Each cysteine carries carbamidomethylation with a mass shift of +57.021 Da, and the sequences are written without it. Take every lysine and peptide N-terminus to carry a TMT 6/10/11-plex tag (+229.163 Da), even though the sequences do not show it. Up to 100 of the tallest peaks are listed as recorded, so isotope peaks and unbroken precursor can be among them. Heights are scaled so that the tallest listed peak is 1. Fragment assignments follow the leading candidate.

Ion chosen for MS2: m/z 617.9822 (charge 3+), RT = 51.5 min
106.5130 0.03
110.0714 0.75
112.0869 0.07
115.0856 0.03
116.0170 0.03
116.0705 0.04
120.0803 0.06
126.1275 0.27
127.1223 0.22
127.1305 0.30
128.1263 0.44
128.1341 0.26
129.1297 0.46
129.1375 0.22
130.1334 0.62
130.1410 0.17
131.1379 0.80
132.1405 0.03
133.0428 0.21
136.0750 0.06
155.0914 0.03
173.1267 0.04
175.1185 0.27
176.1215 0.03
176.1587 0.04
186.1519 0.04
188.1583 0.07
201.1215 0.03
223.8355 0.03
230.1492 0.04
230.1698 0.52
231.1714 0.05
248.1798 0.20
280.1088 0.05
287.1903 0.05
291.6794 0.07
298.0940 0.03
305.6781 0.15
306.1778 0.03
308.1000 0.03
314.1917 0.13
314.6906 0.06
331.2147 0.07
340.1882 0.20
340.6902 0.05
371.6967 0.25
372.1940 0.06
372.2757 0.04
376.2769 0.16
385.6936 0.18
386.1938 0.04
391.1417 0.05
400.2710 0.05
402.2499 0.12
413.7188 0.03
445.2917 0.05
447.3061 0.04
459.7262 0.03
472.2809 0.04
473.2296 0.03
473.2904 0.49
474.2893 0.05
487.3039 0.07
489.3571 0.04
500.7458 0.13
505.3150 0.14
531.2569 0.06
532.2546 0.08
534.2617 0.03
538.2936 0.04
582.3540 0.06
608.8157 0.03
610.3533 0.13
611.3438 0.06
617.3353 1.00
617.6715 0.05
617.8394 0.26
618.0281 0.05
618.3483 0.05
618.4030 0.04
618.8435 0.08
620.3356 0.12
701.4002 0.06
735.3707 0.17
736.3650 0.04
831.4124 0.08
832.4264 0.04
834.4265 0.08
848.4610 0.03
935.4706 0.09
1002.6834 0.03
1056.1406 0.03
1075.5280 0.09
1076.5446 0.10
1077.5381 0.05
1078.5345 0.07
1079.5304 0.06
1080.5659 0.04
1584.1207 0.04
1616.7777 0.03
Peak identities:
376.2769 y1
505.3150 y2
620.3356 y3
735.3707 y4
834.4265 y5
935.4706 y6
331.2147 b1
402.2499 b2
473.2904 b3
610.3533 b4
305.6781 b4^2
385.6936 b5^2
487.3039 y2-H2O
459.7262 y6-NH3^2
500.7458 b7-H2O^2
445.2917 a3
582.3540 a4
173.1267 int. TV-CO
201.1215 int. TV
298.0940 int. HC
110.0714 H immonium
120.0803 F immonium
133.0428 C(cam) immonium
230.1698 intact tag
126.1275 reporter
127.1223 reporter
127.1305 reporter
128.1263 reporter
128.1341 reporter
129.1297 reporter
129.1375 reporter
130.1334 reporter
130.1410 reporter
131.1379 reporter
132.1405 reporter iso1
231.1714 intact tag iso1
306.1778 b4^2 iso1
386.1938 b5^2 iso1
474.2893 b3 iso1
Rank 1: TAAHCFTVDDEK
P(correct): 0.99
PTMs: only the fixed ones | Formula: C74[13C]8H128N18[15N]2O26S | Calculated mass: 1850.9238 Da | Intensity explained: 62% | Backbone bonds with an ion: 11 of 11 | Source protein: Complement factor B (CFB, P81187) | Location: 523-534 | Observed mass: 1850.925 Da | Specificity: one end was not made by the enzyme | Stretches of unproven order: none

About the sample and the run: Sample: Bos taurus. Experimental condition: strain: Holstein; material: blood plasma. The digest was prepared with trypsin. Mass spectrometer used: Q Exactive Plus.